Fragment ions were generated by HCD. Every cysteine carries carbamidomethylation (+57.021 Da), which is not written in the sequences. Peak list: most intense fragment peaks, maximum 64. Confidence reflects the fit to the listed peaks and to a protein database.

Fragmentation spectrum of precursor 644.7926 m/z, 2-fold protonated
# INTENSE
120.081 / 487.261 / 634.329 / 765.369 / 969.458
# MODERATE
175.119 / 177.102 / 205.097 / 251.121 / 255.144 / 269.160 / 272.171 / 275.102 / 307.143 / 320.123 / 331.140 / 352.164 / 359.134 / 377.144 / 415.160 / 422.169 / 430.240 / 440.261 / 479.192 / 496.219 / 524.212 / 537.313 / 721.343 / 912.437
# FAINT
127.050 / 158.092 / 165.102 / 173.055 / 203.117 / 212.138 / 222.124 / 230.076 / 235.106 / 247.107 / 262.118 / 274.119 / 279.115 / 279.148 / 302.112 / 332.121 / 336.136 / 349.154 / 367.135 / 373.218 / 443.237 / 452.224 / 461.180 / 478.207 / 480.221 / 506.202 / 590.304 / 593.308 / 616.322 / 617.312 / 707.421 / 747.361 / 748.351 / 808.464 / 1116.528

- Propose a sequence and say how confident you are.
  GDFGFMFGGTPR (prob. 0.99)

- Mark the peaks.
  120.081 = imm. F, 158.092 = y(1)-NH3+, 173.055 = b(2)+, 175.119 = y(1)+, 177.102 = FG-CO internal, 205.097 = FG internal, 251.121 = FM-CO internal, 255.144 = y(2)-NH3+, 262.118 = FGG internal, 272.171 = y(2)+, 279.115 = FM internal, 302.112 = b(3)-H2O+, 320.123 = b(3)+, 336.136 = GFM internal, 352.164 = FGF internal, 359.134 = b(4)-H2O+, 373.218 = y(3)+, 377.144 = b(4)+, 430.240 = y(4)+, 487.261 = y(5)+, 496.219 = a(5)+, 506.202 = b(5)-H2O+, 524.212 = b(5)+, 616.322 = y(6)-H2O+, 634.329 = y(6)+, 747.361 = y(7)-H2O+, 765.369 = y(7)+, 912.437 = y(8)+, 969.458 = y(9)+, 1116.528 = y(10)+

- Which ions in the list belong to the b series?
  b2, b3, b4 and b5.

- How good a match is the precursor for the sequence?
  The computed m/z is 644.7926; the error is therefore 0.0 ppm.

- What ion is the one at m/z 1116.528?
  The peak at m/z 1116.528 is y(10)+: the last 10 residues (FGFMFGGTPR), charge 1+.